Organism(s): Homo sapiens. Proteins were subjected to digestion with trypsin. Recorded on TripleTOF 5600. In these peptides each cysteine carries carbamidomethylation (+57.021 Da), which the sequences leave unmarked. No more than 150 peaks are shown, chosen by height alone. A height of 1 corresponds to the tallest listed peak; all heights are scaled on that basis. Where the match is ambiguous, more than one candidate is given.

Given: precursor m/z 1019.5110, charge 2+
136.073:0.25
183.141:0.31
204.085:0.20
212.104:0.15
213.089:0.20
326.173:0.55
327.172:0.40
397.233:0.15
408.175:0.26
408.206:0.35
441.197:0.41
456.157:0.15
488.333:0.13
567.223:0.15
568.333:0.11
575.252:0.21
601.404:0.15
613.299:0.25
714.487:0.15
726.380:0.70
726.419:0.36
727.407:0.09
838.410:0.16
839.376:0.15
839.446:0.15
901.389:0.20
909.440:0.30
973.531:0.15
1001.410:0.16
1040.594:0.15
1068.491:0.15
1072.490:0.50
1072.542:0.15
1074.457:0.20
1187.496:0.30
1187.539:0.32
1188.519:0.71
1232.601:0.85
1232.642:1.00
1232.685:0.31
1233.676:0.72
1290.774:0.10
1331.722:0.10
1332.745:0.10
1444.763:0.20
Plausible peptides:
1. (pyro)-QTLTWIPDSFFSSLLSGR | 0.60
Observed mass: 2037.007 Da
Peaks accounted for: b(2) 213.089, b(3) 326.173, b(5) 613.299, b(6) 726.380